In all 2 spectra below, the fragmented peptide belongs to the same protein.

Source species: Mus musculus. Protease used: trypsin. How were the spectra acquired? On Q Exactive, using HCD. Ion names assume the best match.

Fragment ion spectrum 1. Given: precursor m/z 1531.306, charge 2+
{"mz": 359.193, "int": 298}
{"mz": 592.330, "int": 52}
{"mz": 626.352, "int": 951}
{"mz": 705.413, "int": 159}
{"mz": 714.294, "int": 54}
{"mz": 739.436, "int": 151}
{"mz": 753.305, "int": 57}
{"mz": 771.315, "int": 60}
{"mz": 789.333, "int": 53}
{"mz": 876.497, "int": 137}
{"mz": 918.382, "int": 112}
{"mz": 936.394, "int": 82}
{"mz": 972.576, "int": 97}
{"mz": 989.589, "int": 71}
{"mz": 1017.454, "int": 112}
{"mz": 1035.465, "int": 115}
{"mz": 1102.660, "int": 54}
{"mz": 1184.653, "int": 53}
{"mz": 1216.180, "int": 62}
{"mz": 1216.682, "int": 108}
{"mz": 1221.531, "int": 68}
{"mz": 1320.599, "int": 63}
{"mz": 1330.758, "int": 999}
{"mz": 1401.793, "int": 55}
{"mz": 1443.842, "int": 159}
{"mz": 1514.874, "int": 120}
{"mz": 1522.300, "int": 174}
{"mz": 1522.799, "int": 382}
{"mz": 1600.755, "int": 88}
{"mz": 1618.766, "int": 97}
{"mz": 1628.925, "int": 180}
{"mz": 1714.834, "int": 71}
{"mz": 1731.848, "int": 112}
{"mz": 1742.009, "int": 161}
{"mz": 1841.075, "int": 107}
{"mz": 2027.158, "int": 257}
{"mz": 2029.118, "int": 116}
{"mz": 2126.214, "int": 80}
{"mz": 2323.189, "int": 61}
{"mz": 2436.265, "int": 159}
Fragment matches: 359.193 [y3 +PDK], 626.352 [y6 +PGL], 739.436 [y7 +I], 876.497 [y8 +H], 989.589 [y9 +L], 1102.660 [y10 +L], 1330.758 [y12 +PM], 1443.842 [y13 +I], 1514.874 [y14 +A], 1628.925 [y15 +N], 1742.009 [y16 +L], 1841.075 [y17 +V], 2027.158 [y19 +GE], 2126.214 [y20 +V], 1216.180 [y23^2+ +TGF], 789.333 [b8], 936.394 [b9 +F], 1035.465 [b10 +V], 1221.531 [b12 +GE], 1320.599 [b13 +V], 1618.766 [b16 +LNA], 1731.848 [b17 +I], 2323.189 [b22], 2436.265 [b23 +I], 1216.682 [y11-NH3], 714.294 [b7-H2O], 771.315 [b8-H2O], 918.382 [b9-H2O], 1017.454 [b10-H2O], 1600.755 [b16-H2O], 1714.834 [b17-NH3], 1522.300 [p-H2O^2+], 1522.799 [p-NH3^2+], 592.330 [int(PMLLH)], 705.413 [int(PMLLHI)]
Shortlist: {"ESLGEDTGFVGEVLNAIPMLLHIPGLPDK": "99%"}

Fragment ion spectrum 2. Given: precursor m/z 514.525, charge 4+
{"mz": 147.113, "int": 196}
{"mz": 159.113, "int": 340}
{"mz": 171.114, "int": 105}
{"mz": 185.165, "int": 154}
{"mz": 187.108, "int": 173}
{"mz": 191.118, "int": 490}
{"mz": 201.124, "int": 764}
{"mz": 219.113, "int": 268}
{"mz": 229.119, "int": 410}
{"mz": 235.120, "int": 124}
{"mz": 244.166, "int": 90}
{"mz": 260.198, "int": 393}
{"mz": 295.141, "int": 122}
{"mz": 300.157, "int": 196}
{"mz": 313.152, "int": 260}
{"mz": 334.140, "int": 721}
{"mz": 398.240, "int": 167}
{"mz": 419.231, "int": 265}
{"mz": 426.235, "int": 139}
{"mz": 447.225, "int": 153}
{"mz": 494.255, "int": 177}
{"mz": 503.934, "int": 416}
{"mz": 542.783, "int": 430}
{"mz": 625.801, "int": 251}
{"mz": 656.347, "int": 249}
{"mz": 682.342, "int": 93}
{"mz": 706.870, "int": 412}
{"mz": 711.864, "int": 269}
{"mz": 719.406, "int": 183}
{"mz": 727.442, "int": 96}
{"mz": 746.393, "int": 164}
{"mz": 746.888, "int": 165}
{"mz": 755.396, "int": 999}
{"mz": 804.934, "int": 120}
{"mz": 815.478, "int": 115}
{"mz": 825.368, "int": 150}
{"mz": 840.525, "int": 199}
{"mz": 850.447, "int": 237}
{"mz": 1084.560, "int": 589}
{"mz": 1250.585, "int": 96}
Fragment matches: 147.113 [y1 +K], 260.198 [y2 +I], 719.406 [y6], 850.447 [y7 +M], 494.255 [y8^2+ +H], 1084.560 [y9 +P], 542.783 [y9^2+], 656.347 [y11^2+ +NL], 706.870 [y12^2+ +T], 755.396 [y13^2+ +P], 503.934 [y13^3+], 804.934 [y14^2+ +V], 219.113 [b2 +FA], 334.140 [b3 +D], 447.225 [b4 +I], 746.393 [y13-H2O^2+], 746.888 [y13-NH3^2+], 191.118 [a2], 419.231 [a4], 201.124 [int(DI-CO)], 229.119 [int(DI)], 235.120 [int(PH)], 295.141 [int(PTN-H2O)], 300.157 [int(ADI)], 313.152 [int(PTN)], 426.235 [int(PTNL)]
Shortlist: {"FADIVPTNLPHMTSRDIK": "99%"}

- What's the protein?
  Cytochrome P450 2D26 (Cyp2d26, Q8CIM7).

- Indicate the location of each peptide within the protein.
  ESLGEDTGFVGEVLNAIPMLLHIPGLPDK (214-242), FADIVPTNLPHMTSRDIK (369-386).

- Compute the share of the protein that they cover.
  Coverage by residue: 47 of 500 (9%).